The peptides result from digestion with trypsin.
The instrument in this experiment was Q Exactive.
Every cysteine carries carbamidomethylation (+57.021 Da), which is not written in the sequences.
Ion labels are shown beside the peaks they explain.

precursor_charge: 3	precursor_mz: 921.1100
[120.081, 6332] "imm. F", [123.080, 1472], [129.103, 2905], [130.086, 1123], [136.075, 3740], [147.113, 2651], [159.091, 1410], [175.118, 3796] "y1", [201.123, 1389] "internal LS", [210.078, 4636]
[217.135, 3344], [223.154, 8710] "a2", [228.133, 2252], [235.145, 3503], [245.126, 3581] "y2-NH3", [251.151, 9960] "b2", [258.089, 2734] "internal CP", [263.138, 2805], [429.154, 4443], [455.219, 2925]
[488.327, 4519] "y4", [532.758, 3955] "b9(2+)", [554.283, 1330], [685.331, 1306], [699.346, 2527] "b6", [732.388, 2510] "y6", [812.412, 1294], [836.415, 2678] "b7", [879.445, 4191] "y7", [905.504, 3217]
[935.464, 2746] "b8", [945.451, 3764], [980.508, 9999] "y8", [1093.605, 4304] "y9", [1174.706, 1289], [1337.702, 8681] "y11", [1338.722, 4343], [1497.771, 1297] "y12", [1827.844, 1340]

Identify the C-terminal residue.
Arginine (R).

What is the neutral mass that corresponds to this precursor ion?
Multiplying (m/z − 1.00728) by 3 gives a neutral mass of 2760.308 Da.

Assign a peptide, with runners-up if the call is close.
HLAEFTHVEAECPFLTFEDLLSR, probability 99%

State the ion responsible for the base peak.
The peak at m/z 980.508 is the ion y8, which here means the last 8 residues (TFEDLLSR), charge 1+.

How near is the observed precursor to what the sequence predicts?
Since the calculated m/z is 921.1145, the error works out to -4.9 ppm.